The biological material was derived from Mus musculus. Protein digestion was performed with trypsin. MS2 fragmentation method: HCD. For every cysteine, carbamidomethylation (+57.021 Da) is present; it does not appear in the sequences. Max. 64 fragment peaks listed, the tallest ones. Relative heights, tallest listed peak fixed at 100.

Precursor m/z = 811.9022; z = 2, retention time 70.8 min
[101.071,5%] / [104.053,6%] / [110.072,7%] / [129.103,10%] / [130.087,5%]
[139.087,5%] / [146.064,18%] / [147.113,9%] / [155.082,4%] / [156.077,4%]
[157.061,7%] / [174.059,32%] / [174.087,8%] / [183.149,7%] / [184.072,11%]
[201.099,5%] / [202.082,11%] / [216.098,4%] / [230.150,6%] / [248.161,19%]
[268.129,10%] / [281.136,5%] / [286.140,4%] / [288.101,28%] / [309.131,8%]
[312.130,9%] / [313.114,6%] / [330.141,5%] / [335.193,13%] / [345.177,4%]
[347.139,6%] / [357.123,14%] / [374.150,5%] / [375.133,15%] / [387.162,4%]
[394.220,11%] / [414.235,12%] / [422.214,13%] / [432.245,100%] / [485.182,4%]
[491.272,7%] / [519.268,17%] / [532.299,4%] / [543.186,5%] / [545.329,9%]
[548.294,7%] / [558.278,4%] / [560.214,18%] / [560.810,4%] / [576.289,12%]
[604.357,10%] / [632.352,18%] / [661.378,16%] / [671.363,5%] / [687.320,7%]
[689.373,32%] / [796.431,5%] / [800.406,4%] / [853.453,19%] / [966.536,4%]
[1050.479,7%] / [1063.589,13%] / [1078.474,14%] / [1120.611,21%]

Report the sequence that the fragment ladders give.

The precursor at m/z 811.9022, charge 2+, has a neutral mass of 1621.790 Da.

y series (read from the C-terminus; start 19.018, water plus a proton):
y1 147.113: +128.095 = K
y2 248.161: +101.048 = T
y3 335.193: +87.032 = S
y4 432.245: +97.052 = P
y5 545.329: +113.084 = L/I
y 796.431: +251.102 = a gap consistent with H + N
y 853.453: +57.022 = G
y 966.536: +113.083 = L/I
y 1063.589: +97.053 = P
y 1120.611: +57.022 = G
The last y ion falls 502.19 short of MH+, which corresponds to a gap, not read here

b ladder, read from the N-terminal end, beginning with a proton (1.007):
b1 174.059: +173.052 = M with the terminal +42.01
b2 288.101: +114.042 = N
b3 375.133: +87.032 = S
b5 560.214: +185.081 = a gap consistent with A + N, or G + Q
b 1078.474: +518.260 = a gap, not read here

b 375.133 plus y 1120.611 differs from the neutral mass plus two protons by 128.06 = Q

Sequence with mass gaps: [Acetyl]-MNSQGPLG[gap 251.102]LPSTK. Read L as L or I.

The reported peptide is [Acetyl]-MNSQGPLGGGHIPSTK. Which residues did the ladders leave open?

Gap 251.102 -> GGH (251.102)
Total: 1621.788 Da calculated, 1621.790 Da from the precursor.

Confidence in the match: 99%
Peak identities: 147.113 y1; 248.161 y2; 335.193 y3; 432.245 y4; 545.329 y5; 796.431 y8; 853.453 y9; 966.536 y10; 1063.589 y11; 532.299 y11++; 1120.611 y12; 560.810 y12++; 174.059 b1; 288.101 b2; 375.133 b3; 560.214 b5; 1078.474 b11; 129.103 y1-H2O; 130.087 y1-NH3; 230.150 y2-H2O; 414.235 y4-H2O; 357.123 b3-H2O; 485.182 b4-H2O; 543.186 b5-NH3; 146.064 a1; 347.139 a3; 1050.479 a11; 155.082 int(GP); 174.087 int(NS-CO); 184.072 int(NS-H2O); 202.082 int(NS); 216.098 int(SQ); 268.129 int(PST-H2O); 286.140 int(PST); 309.131 int(GGGH); 312.130 int(NSQ-H2O); 330.141 int(NSQ); 387.162 int(NSQG); 519.268 int(PLGGGH); 101.071 imm. Q; 104.053 imm. M; 110.072 imm. H